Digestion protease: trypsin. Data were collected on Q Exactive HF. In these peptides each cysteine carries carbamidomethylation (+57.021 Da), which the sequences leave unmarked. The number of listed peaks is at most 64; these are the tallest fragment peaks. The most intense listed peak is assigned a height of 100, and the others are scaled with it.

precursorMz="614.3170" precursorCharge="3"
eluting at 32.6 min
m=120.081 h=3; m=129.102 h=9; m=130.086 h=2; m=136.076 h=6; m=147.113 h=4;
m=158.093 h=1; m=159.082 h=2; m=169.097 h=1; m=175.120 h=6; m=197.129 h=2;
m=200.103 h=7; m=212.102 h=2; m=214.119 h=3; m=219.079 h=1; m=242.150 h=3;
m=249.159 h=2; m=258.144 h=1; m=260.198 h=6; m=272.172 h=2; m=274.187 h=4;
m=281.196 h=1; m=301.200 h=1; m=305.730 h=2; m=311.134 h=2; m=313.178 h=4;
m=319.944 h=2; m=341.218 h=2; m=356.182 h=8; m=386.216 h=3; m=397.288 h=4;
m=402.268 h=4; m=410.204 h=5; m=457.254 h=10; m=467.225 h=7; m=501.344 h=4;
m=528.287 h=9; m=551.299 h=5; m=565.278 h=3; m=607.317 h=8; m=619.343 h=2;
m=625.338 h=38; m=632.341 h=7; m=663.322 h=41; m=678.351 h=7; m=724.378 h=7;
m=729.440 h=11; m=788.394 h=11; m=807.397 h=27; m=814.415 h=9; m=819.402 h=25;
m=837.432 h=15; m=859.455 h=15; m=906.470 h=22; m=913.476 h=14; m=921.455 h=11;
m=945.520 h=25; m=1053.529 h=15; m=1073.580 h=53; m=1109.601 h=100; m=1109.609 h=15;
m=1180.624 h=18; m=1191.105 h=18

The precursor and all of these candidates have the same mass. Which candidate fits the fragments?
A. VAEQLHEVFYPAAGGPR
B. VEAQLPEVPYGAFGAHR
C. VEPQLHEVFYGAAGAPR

A, which is VAEQLHEVFYPAAGGPR. The b and y ions that match come to 12 for A, 1 for B and 2 for C.

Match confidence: 0.98
Peak labels: y7 = 625.338, b7 = 807.397, b8 = 906.470, b9 = 1053.529, y8 = 788.394, y5 = 457.254, y6 = 528.287, int(AAG) = 200.103, b6 = 678.351, Y immonium = 136.076, y1 = 175.120, b4-H2O = 410.204, y7++ = 313.178, F immonium = 120.081, y4 = 386.216, y2 = 272.172, int(GGP) = 212.102, y1-NH3 = 158.093